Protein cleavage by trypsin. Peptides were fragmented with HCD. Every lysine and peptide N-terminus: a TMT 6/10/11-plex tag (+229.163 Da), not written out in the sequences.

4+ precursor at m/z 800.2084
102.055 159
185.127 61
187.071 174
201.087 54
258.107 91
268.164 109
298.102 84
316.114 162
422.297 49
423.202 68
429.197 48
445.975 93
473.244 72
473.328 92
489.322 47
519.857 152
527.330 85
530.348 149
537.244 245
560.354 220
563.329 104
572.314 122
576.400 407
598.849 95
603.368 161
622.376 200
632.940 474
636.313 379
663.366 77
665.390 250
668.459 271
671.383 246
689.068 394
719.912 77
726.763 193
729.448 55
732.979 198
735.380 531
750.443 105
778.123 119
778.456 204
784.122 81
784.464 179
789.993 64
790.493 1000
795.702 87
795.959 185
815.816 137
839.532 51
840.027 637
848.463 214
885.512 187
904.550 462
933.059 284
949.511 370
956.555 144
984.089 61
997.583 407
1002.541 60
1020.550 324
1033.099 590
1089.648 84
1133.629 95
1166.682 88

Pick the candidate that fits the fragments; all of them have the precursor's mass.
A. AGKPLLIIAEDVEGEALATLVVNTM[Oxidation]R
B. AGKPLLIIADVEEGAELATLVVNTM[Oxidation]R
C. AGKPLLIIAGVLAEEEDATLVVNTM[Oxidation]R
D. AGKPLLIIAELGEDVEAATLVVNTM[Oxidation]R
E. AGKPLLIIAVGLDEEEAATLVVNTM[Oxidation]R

A (AGKPLLIIAEDVEGEALATLVVNTM[Oxidation]R).

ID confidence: 90%
Assignments: 102.055 -> imm. E, 185.127 -> internal IA, 187.071 -> internal EG, 201.087 -> internal AE, 258.107 -> internal GEA, 298.102 -> internal AED-H2O, 316.114 -> internal AED, 423.202 -> y3, 429.197 -> internal IAED, 473.244 -> y4-CH4SO, 519.857 -> b6^2, 537.244 -> y4, 572.314 -> y5-CH4SO, 576.400 -> b7^2, 632.940 -> b8^2, 636.313 -> y5, 668.459 -> b9^2, 671.383 -> y6-CH4SO, 732.979 -> b10^2, 735.380 -> y6, 784.464 -> y7-CH4SO, 790.493 -> b11^2, 795.702 -> precursor-H2O^4, 795.959 -> precursor-NH3^4, 840.027 -> b12^2, 848.463 -> y7, 885.512 -> y8-CH4SO, 904.550 -> b13^2, 933.059 -> b14^2, 949.511 -> y8, 956.555 -> y9-CH4SO, 997.583 -> b15^2, 1002.541 -> y9-H2O, 1020.550 -> y9, 1033.099 -> b16^2, 1089.648 -> b17^2, 1133.629 -> y10, 1166.682 -> b19-H2O^2